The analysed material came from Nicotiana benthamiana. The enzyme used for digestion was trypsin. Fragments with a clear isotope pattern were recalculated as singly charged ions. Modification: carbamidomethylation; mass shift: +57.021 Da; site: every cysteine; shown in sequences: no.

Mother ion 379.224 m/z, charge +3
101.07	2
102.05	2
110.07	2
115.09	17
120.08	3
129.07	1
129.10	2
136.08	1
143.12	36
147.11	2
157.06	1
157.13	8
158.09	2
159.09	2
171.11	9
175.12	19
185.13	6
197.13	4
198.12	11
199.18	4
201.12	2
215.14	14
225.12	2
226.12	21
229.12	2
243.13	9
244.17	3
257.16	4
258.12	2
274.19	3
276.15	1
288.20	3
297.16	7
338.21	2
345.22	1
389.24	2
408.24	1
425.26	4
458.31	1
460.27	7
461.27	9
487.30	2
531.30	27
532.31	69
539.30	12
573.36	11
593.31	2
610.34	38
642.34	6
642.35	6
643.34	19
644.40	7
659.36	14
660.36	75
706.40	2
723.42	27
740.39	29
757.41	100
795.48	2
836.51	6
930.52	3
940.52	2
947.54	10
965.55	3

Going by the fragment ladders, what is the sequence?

The precursor at m/z 379.224 with charge 3+ has a neutral mass of 1134.650 Da.

Reading from the C-terminal end, the y series starts at water plus a proton (19.018):
y1 175.12: +156.10 = R
y2 288.20: +113.08 = L/I
y3 425.26: +137.06 = H
y4 539.30: +114.04 = N
y5 610.34: +71.04 = A
y6 723.42: +113.08 = L/I
y7 836.51: +113.09 = L/I
y8 965.55: +129.04 = E
Step from the final y ion to the whole peptide (MH+): 170.11 = a gap that fits A + V, or G + L/I (order open)

Partial sequence: <170.11>ELLANHLR. Read L as L or I.

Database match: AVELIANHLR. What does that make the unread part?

AV accounts for the 170.11 gap (calc. 170.106).
Peptide mass: 1134.651 Da (calculated).

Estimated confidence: 99%
Peak identities:
- 102.05: imm E
- 110.07: imm H
- 143.12: a2+
- 158.09: y1-NH3+
- 171.11: b2+
- 175.12: y1+
- 288.20: y2+
- 408.24: y3-NH3+
- 425.26: y3+
- 539.30: y4+
- 593.31: y5-NH3+
- 610.34: y5+
- 706.40: y6-NH3+
- 723.42: y6+
- 836.51: y7+
- 947.54: y8-H2O+
- 965.55: y8+